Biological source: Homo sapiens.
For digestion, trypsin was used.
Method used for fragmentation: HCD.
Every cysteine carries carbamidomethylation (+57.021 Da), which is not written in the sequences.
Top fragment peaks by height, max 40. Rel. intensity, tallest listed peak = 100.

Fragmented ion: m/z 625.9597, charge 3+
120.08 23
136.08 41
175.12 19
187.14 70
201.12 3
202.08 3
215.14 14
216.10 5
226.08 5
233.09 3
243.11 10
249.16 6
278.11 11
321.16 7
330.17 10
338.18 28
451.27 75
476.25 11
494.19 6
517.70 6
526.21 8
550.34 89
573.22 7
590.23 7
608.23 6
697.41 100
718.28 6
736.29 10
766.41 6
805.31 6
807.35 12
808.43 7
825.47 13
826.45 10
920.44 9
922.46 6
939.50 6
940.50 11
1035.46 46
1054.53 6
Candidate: YNSQ[Deamidated]NQSNNQFVLYR (uncertain); or YNSQN[Deamidated]QSNNQFVLYR (outside chance); or YN[Deamidated]SQNQSNNQFVLYR (outside chance)
From protein: Kininogen-1 (KNG1, P01042)
Residues: 44-58
Measured neutral mass: 1874.857 Da
Labelled peaks for the leading candidate:
ion	m/z
immonium F	120.08
immonium Y	136.08
y1+	175.12
internal NS	202.08
internal QS	216.10
internal NQ	243.11
b2+	278.11
y2-NH3+	321.16
y2+	338.18
y3+	451.27
b4+	494.19
y4+	550.34
b5+	608.23
y5+	697.41
b6-H2O+	718.28
b6+	736.29
b7-H2O+	805.31
y6-NH3+	808.43
y6+	825.47
y7+	939.50